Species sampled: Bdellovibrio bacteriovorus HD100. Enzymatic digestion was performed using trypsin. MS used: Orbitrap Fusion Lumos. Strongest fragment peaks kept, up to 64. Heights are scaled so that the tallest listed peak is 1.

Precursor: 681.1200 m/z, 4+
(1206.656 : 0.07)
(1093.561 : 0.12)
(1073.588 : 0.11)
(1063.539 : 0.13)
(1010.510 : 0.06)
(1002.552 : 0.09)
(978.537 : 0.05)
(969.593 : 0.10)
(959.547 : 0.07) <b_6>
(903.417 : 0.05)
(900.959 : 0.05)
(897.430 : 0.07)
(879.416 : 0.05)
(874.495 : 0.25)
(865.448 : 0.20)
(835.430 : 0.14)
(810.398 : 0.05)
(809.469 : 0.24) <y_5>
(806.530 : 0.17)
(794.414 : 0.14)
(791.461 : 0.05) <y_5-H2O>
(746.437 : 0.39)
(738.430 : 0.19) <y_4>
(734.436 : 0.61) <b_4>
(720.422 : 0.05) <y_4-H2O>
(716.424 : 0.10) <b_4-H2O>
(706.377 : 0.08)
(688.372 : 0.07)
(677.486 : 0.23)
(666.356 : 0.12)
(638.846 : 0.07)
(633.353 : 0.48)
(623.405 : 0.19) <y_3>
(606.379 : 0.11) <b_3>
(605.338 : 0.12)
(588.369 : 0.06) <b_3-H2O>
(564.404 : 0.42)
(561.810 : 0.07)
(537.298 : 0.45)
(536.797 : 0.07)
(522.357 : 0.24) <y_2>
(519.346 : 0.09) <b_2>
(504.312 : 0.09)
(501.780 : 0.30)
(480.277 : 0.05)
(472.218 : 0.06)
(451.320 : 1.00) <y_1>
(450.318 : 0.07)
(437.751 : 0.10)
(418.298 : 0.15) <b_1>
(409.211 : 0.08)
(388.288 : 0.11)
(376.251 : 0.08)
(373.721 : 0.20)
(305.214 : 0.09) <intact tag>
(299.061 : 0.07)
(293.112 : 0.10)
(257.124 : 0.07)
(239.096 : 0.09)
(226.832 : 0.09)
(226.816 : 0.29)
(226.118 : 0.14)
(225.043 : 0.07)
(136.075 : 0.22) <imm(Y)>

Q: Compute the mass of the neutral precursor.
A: Neutral mass = 4 × (m/z − 1.00728) = 2720.451 Da.

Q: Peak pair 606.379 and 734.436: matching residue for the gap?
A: The observed gap, 128.057, agrees with the residue mass of glutamine (Q), 128.059.

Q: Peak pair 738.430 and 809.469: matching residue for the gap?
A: Subtraction gives 71.039, which matches the residue mass of alanine (A) (71.037).

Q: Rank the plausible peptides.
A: [TMTpro]-ITSQPQYTAVENYIADTAK[TMTpro] (0.99)
Another precursor seems to contribute: [TMTpro]-AQEIQQAYELIK[TMTpro] [z=3] - 504.312: b_2 | 564.404: y_2 | 633.353: b_3 | 677.486: y_3 | 746.437: b_4 | 806.530: y_4 | 874.495: b_5 | 969.593: y_5 | 1002.552: b_6 | 1073.588: b_7